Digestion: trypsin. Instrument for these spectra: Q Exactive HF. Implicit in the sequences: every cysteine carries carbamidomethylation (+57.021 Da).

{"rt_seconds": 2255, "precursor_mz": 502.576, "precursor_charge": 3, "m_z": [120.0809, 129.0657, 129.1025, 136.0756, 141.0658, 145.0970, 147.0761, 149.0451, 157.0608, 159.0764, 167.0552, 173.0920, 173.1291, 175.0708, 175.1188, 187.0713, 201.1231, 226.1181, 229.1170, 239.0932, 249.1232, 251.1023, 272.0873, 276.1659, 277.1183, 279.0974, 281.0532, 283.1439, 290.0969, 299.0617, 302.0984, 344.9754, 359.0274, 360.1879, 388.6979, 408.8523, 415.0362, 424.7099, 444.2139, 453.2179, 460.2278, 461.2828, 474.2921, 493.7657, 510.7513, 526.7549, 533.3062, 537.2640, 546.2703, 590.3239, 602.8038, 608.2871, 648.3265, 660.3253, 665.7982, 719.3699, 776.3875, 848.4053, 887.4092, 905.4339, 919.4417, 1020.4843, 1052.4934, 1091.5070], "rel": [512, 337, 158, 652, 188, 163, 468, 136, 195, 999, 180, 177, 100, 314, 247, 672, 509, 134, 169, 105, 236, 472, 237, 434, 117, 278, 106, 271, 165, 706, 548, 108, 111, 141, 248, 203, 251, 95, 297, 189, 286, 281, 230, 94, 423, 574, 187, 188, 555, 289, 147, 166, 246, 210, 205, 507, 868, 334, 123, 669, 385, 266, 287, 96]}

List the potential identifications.
DADIATAEADKETR
How sure: 0.99

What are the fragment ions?
a2 159.08; b2 187.07; y10++ 546.27; b3 302.10; y6 719.37; y2 276.17; y9++ 510.75; y8 919.44; y7 848.41; y8++ 460.23; y9 1020.48; y1 175.12; y5 648.33; y12++ 660.33; y10-H2O++ 537.26; y4 533.31; y11++ 602.80; y6++ 360.19; y7++ 424.71
Further peaks fit a co-eluting peptide: SSDYFEGEEGKTR (3+, m/z 502.22): b2 175.07; b3 290.10; y4 461.28; y5 590.32; y7 776.39; y8 905.43; y9 1052.49